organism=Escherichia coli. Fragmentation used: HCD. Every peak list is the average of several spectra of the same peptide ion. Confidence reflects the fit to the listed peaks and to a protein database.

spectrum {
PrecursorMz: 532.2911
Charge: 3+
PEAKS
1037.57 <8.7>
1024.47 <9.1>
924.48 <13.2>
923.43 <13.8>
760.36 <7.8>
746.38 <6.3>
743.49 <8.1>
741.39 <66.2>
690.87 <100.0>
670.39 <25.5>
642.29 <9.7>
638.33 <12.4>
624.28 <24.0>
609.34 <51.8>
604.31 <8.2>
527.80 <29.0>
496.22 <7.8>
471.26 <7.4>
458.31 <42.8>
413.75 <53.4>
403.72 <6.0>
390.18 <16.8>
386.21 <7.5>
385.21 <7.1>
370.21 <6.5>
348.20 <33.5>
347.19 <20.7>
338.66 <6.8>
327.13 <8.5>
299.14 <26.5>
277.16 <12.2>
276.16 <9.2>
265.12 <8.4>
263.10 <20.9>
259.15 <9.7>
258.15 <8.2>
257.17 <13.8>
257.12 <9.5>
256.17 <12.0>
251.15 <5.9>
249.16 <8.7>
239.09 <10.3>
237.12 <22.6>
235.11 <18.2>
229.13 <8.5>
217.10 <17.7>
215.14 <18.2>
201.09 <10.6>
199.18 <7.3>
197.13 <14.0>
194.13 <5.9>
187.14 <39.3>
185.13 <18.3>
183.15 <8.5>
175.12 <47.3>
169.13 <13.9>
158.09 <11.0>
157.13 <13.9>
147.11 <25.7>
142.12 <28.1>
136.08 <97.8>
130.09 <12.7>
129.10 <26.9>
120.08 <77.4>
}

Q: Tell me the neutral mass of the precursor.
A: It is 1593.851 Da, since (m/z − 1.00728) × 3 gives that value.

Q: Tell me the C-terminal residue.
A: R, arginine.

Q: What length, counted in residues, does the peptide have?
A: A total of 13 residues.

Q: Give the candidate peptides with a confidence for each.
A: ITYYLDRPDVLAR
Conf.: confident, 99%

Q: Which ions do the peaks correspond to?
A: 136.08 (imm. Y) | 157.13 (LA-CO internal) | 158.09 (y1-NH3) | 175.12 (y1) | 185.13 (LA internal) | 187.14 (a2) | 197.13 (b2-H2O) | 215.14 (b2) | 229.13 (y2-NH3) | 237.12 (TY-CO internal) | 249.16 (YL-CO internal) | 265.12 (TY internal) | 277.16 (YL internal) | 299.14 (YY-CO internal) | 327.13 (YY internal) | 413.75 (y7^2) | 458.31 (y4) | 471.26 (y8^2) | 527.80 (y9^2) | 609.34 (y10^2) | 670.39 (y6) | 690.87 (y11^2) | 741.39 (y12^2) | 1037.57 (y9-NH3)

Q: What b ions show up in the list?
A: b2.

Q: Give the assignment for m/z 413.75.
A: The peak at m/z 413.75 is the ion y7^2, which here means the last 7 residues (RPDVLAR), charge 2+.

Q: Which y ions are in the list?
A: y1, y4, y6, y7, y8, y9, y10, y11 and y12.

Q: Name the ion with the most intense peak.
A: m/z 690.87 corresponds to y11^2, i.e. the last 11 residues (YYLDRPDVLAR), charge 2+.